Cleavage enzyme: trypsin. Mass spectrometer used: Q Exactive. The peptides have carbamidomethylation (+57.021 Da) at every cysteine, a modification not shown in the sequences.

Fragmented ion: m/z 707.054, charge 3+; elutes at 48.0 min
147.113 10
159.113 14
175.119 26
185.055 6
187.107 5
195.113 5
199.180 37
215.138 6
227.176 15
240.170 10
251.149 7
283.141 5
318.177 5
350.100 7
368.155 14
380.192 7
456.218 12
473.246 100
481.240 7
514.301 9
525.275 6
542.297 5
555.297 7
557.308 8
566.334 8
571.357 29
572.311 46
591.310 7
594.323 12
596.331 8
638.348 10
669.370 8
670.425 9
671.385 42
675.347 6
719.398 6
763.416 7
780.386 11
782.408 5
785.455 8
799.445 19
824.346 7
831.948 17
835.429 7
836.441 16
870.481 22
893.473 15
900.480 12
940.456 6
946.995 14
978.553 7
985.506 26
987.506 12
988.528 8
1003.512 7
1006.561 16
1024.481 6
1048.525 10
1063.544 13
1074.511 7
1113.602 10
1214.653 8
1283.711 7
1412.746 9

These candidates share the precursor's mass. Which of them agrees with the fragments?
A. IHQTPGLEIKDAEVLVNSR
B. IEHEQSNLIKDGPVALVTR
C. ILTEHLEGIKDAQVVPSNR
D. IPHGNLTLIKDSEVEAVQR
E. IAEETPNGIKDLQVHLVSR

Best fit: C
b and y ions that find a matching peak: 2 for A, 3 for B, 19 for C, 1 for D and 1 for E.

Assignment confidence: very strong, 99%
What each peak is:
mz,ion
473.246,y4
572.311,y5
671.385,y6
199.180,a2
175.119,y1
985.506,y9
870.481,y8
799.445,y7
831.948,y15^2+
1006.561,b9
836.441,b7
227.176,b2
893.473,b8
946.995,y17^2+
368.155,TEH internal
456.218,y4-NH3
594.323,b5
1113.602,y10
1412.746,y13
557.308,y10^2+
566.334,a5
251.149,HL internal
1283.711,y12
763.416,y14^2+
481.240,LTEH internal
380.192,EHL internal
215.138,LT internal
782.408,y7-NH3